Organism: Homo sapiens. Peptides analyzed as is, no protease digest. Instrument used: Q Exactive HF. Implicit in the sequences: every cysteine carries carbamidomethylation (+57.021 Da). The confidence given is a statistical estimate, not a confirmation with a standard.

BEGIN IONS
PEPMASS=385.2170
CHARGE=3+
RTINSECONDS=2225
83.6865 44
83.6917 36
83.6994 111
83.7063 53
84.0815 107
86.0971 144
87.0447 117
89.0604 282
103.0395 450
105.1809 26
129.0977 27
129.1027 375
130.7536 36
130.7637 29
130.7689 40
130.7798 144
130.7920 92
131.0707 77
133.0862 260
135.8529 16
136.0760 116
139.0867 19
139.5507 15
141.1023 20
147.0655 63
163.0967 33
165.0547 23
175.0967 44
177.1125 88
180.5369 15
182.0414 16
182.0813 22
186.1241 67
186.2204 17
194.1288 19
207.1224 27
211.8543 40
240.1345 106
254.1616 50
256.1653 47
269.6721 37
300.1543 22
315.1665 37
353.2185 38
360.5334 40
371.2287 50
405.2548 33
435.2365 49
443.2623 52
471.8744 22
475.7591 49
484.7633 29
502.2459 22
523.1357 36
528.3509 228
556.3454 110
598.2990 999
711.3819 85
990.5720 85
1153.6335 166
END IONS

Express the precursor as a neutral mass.
1152.629 Da = 3 × (m/z − 1.00728).

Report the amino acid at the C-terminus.
Tyrosine, symbol Y.

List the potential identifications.
GKEKLPRYY
Assignment confidence: high, 99%

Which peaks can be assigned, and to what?
182.0813 -> y1; 598.2990 -> y4; 711.3819 -> y5; 484.7633 -> y7++; 186.1241 -> b2; 315.1665 -> b3; 443.2623 -> b4; 556.3454 -> b5; 405.2548 -> b7++; 475.7591 -> y7-H2O++; 269.6721 -> b5-H2O++; 528.3509 -> a5; 1153.6335 -> prec; 353.2185 -> EKL-H2O internal; 371.2287 -> EKL internal; 84.0815 -> immonium K-NH3; 86.0971 -> immonium L/I; 136.0760 -> immonium Y

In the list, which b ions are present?
b2, b3, b4, b5 and b7.

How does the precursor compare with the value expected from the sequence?
Theory gives m/z 385.2170; the error is then 0.0 ppm.

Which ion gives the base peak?
m/z 598.2990 corresponds to y4, i.e. the last 4 residues (PRYY), charge 1+.